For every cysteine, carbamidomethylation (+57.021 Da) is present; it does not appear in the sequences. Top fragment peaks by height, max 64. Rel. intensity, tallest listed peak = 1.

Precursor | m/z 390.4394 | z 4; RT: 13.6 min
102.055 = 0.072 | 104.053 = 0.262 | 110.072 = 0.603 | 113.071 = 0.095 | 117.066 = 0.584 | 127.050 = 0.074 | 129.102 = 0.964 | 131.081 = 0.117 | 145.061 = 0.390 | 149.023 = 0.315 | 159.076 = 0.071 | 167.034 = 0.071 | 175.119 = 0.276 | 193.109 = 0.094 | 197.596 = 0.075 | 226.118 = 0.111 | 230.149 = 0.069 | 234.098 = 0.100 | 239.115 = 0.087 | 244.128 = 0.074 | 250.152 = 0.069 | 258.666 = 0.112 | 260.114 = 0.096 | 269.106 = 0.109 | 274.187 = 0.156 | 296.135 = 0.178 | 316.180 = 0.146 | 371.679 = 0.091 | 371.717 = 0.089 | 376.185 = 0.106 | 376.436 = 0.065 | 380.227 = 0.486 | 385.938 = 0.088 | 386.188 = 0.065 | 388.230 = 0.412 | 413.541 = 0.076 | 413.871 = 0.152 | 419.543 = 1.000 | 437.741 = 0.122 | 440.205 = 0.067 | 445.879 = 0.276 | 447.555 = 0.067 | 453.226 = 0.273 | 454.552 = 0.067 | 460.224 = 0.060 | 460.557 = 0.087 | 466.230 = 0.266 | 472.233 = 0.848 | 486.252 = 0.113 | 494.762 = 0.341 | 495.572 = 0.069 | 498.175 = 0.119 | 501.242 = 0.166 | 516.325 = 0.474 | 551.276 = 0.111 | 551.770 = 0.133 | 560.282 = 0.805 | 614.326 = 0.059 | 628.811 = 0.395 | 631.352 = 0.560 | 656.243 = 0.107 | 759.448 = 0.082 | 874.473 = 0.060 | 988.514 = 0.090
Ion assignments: imm(M) = 104.053, imm(H) = 110.072, a2 = 117.066, b2-H2O = 127.050, GT-CO internal = 131.081, b2 = 145.061, GT internal = 159.076, y1 = 175.119, TH internal = 239.115, DK internal = 244.128, y4-NH3 2+ = 250.152, y4 2+ = 258.666, HM internal = 269.106, y2 = 274.187, GTH internal = 296.135, y5 2+ = 316.180, y6-NH3 2+ = 371.717, y13 4+ = 376.185, y13 4+ isotope = 376.436, y6 2+ = 380.227, precursor-H2O 4+ = 385.938, precursor-NH3 4+ = 386.188, y3 = 388.230, y10 3+ = 419.543, y7 2+ = 437.741, y11 3+ = 453.226, y12 3+ = 472.233, y8-NH3 2+ = 486.252, y8 2+ = 494.762, HMND internal = 498.175, y13 3+ = 501.242, y4 = 516.325, y9-H2O 2+ = 551.276, y9-NH3 2+ = 551.770, y9 2+ = 560.282, y5-NH3 = 614.326, y10 2+ = 628.811, y5 = 631.352, y6 = 759.448, y7 = 874.473, y8 = 988.514
Hits:
#1 GSGTHMNDKDKNVR [99%]
Theoretical neutral mass: 1557.7318 Da
Share of listed intensity explained: 75%
Bond coverage: 13 of 13
Stretches of unproven order: none

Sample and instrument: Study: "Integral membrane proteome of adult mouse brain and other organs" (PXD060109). Sample source (organism): Mus musculus. Experimental condition: genotype: wild type; material: intestine; extract: integral membrane fraction (carbonate-extracted); time: adult. Proteins were digested with trypsin.